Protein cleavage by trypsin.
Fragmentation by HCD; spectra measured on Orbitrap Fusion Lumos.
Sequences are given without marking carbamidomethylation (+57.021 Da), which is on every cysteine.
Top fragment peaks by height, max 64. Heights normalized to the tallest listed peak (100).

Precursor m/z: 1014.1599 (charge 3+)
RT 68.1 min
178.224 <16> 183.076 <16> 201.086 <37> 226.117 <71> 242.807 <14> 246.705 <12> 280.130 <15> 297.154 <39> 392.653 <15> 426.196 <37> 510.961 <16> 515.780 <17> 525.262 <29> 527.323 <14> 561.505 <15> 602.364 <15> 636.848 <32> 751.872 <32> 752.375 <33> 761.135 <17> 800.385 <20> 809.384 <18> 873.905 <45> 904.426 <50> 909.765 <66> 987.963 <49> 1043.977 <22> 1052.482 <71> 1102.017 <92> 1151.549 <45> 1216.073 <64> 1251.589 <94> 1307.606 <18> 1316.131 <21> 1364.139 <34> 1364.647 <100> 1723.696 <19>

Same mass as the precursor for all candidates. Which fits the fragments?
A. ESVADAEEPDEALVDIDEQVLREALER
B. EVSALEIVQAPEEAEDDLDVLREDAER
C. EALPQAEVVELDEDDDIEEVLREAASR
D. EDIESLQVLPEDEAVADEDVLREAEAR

The answer is EALPQAEVVELDEDDDIEEVLREAASR, option C. Matched b and y fragment ions: 0 for A, 0 for B, 13 for C and 0 for D.

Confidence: 99%
Fragment matches:
  515.780 y9^2
  636.848 y11^2
  751.872 y13^2
  809.384 y14^2
  873.905 y15^2
  987.963 y17^2
  1052.482 y18^2
  1102.017 y19^2
  1151.549 y20^2
  1216.073 y21^2
  1251.589 y22^2
  1364.139 y24^2
  909.765 y24^3
  201.086 b2
  800.385 y14-18^2
  1043.977 y18-17^2
  183.076 b2-18
  226.117 internal PQ
  297.154 internal PQA
  426.196 internal PQAE
  525.262 internal PQAEV
  752.375 y13^2+i
  1364.647 y24^2+i